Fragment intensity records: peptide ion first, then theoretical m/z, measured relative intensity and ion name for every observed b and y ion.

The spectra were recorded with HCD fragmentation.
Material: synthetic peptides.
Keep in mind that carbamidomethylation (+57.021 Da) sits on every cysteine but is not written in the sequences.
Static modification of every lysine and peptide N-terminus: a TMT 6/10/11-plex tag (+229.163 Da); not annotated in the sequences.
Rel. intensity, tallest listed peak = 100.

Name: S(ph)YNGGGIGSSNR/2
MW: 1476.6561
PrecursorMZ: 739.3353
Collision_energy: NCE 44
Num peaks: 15
175.119 100 y1
289.162 16 y2
317.169 3 y6++
376.194 12 y3
397.169 14 b1
463.226 8 y4
520.247 24 y5
633.331 13 y6
674.275 2 b3
690.353 35 y7
747.374 39 y8
804.396 25 y9
845.339 8 b6
918.439 17 y10
1081.502 14 y11

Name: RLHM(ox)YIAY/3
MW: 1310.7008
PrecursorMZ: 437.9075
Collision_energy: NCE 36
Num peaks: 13
182.081 83 y1
193.639 2 b1++
253.118 13 y2
318.711 67 b3++
386.271 6 b1
392.228 100 b4++
473.760 72 b5++
499.355 4 b2
530.302 15 b6++
565.821 3 b7++
636.414 8 b3
783.450 6 b4
946.513 6 b5

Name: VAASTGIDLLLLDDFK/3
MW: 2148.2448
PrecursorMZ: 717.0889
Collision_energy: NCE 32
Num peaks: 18
329.239 3 b1
376.276 42 y1
400.276 3 b2
471.313 10 b3
523.344 56 y2
558.345 10 b4
638.371 40 y3
659.393 15 b5
716.414 55 b6
753.398 93 y4
829.498 12 b7
866.482 68 y5
944.525 100 b8
979.566 31 y6
1057.609 47 b9
1092.650 5 y7
1170.693 23 b10
1283.777 5 b11

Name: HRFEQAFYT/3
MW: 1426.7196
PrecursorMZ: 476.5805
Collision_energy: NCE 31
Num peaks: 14
120.066 25 y1
262.169 1 b2++
283.129 6 y2
367.229 2 b1
400.224 10 b4++
464.254 47 b5++
499.772 100 b6++
523.330 2 b2
573.306 77 b7++
654.838 10 b8++
799.441 2 b4
927.500 4 b5
998.537 16 b6
1145.605 10 b7

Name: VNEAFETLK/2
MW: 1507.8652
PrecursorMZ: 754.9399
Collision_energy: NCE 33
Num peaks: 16
329.239 94 b1
376.276 100 y1
443.282 36 b2
489.360 37 y2
572.324 65 b3
590.407 55 y3
643.361 50 b4
719.450 36 y4
790.430 31 b5
866.518 34 y5
919.472 35 b6
937.556 35 y6
1020.520 22 b7
1066.598 11 y7
1133.604 15 b8
1180.641 41 y8

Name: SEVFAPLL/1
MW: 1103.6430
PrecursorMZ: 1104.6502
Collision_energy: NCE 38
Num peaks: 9
245.186 2 y2
317.202 14 b1
342.239 5 y3
446.245 100 b2
545.313 88 b3
692.382 75 b4
763.419 26 b5
860.472 1 b6
973.556 1 b7

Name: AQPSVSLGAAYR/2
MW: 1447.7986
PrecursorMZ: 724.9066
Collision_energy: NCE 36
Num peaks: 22
175.119 49 y1
301.207 84 b1
338.182 5 y2
409.219 6 y3
429.266 100 b2
480.257 5 y4
526.319 3 b3
537.278 12 y5
613.351 15 b4
650.362 7 y6
712.419 15 b5
737.394 15 y7
799.451 18 b6
836.462 5 y8
912.535 10 b7
923.495 8 y9
969.557 9 b8
1020.547 78 y10
1040.594 11 b9
1111.631 13 b10
1148.606 16 y11
1274.694 7 b11

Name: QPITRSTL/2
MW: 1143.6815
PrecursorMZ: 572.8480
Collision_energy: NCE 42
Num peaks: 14
132.102 5 y1
233.150 7 y2
320.182 2 y3
358.229 100 b1
413.261 15 b5++
455.282 8 b2
456.777 5 b6++
476.283 6 y4
507.301 7 b7++
568.366 31 b3
577.330 8 y5
669.413 11 b4
690.414 4 y6
787.467 63 y7

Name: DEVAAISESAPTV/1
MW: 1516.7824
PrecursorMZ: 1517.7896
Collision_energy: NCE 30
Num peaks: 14
316.187 10 y3
345.197 13 b1
387.224 2 y4
474.240 25 b2
573.308 32 b3
644.345 48 b4
715.382 100 b5
828.466 82 b6
915.498 26 b7
1044.541 31 b8
1131.573 47 b9
1202.610 32 b10
1299.663 1 b11
1400.711 2 b12

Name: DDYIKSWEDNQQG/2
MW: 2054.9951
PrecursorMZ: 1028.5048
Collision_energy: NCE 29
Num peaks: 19
204.098 3 y2
332.156 4 y3
345.197 17 b1
446.199 4 y4
460.224 39 b2
590.834 5 b6++
623.287 8 b3
683.874 13 b7++
736.371 12 b4
748.395 20 b8++
805.909 100 b9++
862.930 26 b10++
926.960 62 b11++
990.989 55 b12++
1093.629 14 b5
1320.638 8 y9
1596.786 10 y11
1610.810 5 b9
1711.812 4 y12